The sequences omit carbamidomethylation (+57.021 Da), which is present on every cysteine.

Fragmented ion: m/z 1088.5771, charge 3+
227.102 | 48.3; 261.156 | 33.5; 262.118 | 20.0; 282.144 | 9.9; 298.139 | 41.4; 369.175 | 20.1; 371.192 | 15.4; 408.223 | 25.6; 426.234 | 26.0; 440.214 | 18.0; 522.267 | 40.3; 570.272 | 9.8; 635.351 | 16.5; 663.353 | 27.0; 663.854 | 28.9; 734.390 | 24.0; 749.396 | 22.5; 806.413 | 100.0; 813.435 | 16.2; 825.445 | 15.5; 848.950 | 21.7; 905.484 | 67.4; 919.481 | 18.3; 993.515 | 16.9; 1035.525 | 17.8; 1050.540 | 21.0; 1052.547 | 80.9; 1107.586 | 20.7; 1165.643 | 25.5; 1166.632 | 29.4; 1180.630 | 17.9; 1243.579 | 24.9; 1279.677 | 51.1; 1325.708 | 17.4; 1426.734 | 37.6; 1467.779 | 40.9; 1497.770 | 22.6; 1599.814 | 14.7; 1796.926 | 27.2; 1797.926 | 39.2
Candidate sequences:
- AAPEAKKQKVEGTEPTTAFNLFVGNLNFNK | firm
Mods: none
Elemental formula: C147H231N39O45
Precursor mass error: +3.3 ppm
Matched intensity: 75%
Bond coverage: 15 of 29
From protein: Nucleolin (NCL, P19338)
Location: 289-318
Protein's organism: Homo sapiens
Precursor neutral mass: 3262.709 Da
Order not fixed by the main ion series: A1-E4, K6-E14, P15-T17, N29-K30
Peaks accounted for: 261.156 is y2 +NK, 408.223 is y3 +F, 522.267 is y4 +N, 635.351 is y5 +L, 749.396 is y6 +N, 806.413 is y7 +G, 905.484 is y8 +V, 1052.547 is y9 +F, 1165.643 is y10 +L, 1279.677 is y11 +N, 1426.734 is y12 +F, 1497.770 is y13 +A, 1796.926 is y16 +PTT, 369.175 is b4, 440.214 is b5 +A, 1467.779 is b14, 734.390 is b14^2+, 919.481 is b18^2+, 1035.525 is y9-NH3, 227.102 is int. PE, 262.118 is int. FN, 298.139 is int. APE, 371.192 is int. PTTA, 426.234 is int. PEAK, 1797.926 is y16 isotope

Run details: Taxon: Homo sapiens. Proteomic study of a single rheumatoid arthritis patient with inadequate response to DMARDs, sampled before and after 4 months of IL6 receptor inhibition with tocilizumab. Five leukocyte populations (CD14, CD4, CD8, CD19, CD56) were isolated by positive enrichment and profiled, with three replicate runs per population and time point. The sample: clinical group: rheumatoid arthritis; material: CD14+ monocytes; method: LC-MS/MS Q Exactive. Protease used: trypsin. Precursors were fragmented using HCD.